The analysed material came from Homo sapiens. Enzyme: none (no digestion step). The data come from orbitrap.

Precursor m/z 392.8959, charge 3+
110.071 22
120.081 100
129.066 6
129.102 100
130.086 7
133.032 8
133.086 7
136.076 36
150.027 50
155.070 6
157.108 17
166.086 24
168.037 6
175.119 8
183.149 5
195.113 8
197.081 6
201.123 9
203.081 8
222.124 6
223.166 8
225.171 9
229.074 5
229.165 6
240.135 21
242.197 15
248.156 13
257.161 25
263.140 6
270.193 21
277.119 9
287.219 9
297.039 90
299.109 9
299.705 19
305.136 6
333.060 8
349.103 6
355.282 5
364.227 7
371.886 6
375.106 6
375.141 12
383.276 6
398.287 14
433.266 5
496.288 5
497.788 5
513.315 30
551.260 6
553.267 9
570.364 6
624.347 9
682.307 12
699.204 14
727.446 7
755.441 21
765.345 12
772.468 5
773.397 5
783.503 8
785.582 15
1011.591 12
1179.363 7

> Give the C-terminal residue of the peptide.
F, phenylalanine.

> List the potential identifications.
RIKDLEKQF (prob. 0.99)

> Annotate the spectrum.
ion	m/z
F immonium	120.081
y_1	166.086
a_2	242.197
b_4-H2O²⁺	248.156
b_4²⁺	257.161
b_2	270.193
y_2-NH3	277.119
b_3	398.287
b_7-H2O²⁺	433.266
b_4-NH3	496.288
b_8-NH3²⁺	497.788
b_4	513.315
a_6	727.446
b_6	755.441
b_8	1011.591

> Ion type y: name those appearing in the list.
y1.

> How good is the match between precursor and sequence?
theoretical_mz=392.8960; error=-0.3 ppm.

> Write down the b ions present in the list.
b2, b3, b4, b6 and b8.